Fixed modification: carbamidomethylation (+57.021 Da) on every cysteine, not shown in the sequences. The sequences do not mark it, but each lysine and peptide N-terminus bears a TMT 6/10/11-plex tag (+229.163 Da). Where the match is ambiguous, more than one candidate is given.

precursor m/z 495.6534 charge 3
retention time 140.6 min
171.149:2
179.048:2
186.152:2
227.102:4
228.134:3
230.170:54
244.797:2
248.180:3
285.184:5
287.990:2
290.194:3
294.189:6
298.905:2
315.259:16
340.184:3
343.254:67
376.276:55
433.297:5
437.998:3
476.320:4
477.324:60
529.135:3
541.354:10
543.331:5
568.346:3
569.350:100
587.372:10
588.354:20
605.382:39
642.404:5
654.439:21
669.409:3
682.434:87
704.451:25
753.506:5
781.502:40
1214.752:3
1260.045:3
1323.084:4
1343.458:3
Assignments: 227.102: int. PE, 228.134: int. VQ, 230.170: tag ion, 294.189: y3-18(2+), 315.259: a1, 340.184: int. PEI, 343.254: b1, 376.276: y1, 477.324: y2, 541.354: a3, 569.350: b3, 587.372: y3-18, 588.354: y3-17, 605.382: y3, 654.439: a4, 682.434: b4, 704.451: y4, 753.506: a5, 781.502: b5
Sequences that fit:
* LPEIVVQTK (99%)
Modified residues: only the fixed ones; Molecular formula: C63[13C]8H123N13[15N]2O18; Calculated monoisotopic mass: 1483.9380 Da; Matched intensity: 90%; Bond coverage: 7 of 8; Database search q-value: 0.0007; From protein: Probable D-lactate dehydrogenase, mitochondrial (LDHD, Q86WU2); Taxon: Homo sapiens

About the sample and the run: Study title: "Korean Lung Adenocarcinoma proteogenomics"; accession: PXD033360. The biological material was derived from Homo sapiens. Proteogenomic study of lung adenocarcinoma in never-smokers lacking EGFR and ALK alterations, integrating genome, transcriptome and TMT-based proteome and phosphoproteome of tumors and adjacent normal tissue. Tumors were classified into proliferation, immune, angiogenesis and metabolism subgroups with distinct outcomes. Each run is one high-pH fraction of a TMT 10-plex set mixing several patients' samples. The digestion used trypsin. Fragment spectra were generated by HCD and measured on Q Exactive.